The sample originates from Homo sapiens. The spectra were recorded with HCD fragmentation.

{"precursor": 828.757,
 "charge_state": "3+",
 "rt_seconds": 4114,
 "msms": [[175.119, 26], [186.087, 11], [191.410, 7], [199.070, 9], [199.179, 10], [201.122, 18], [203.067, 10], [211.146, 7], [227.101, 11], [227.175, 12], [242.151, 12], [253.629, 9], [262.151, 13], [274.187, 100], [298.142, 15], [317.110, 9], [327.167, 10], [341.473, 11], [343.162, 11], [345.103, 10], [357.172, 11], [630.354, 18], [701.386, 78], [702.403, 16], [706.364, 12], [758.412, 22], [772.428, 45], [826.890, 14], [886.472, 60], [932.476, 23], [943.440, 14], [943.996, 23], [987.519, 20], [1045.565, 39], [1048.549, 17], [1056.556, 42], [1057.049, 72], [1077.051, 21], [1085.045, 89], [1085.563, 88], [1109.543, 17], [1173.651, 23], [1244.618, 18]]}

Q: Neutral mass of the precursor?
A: With 1.00728 as the proton mass, (m/z − 1.00728) × 3 = 2483.249 Da.

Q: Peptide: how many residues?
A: Peptide length = 22 residues.

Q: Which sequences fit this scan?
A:
1. SDLGPQMLRELQETNAALQDVR	0.99

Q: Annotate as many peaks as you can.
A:
274.187,y2
1085.045,y19++
701.386,y6
1057.049,y18++ M+1
886.472,y8
772.428,y7
1056.556,y18++
175.119,y1
943.996,y16++
987.519,y9
1244.618,y11
630.354,y5
1109.543,b10-H2O
298.142,b3-H2O
242.151,int(LQ)
186.087,int(NA)
343.162,int(QDV)
203.067,b2

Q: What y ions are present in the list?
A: y1, y2, y5, y6, y7, y8, y9, y11, y16, y18 and y19.

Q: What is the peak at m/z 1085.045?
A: m/z 1085.045 is identified as y19++, representing the last 19 residues (GPQMLRELQETNAALQDVR), charge 2+.

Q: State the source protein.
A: Cartilage oligomeric matrix protein (COMP, P49747), residues 28 to 49.

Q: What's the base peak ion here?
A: The ion observed at m/z 274.187 is y2. It represents the last 2 residues (VR), charge 1+.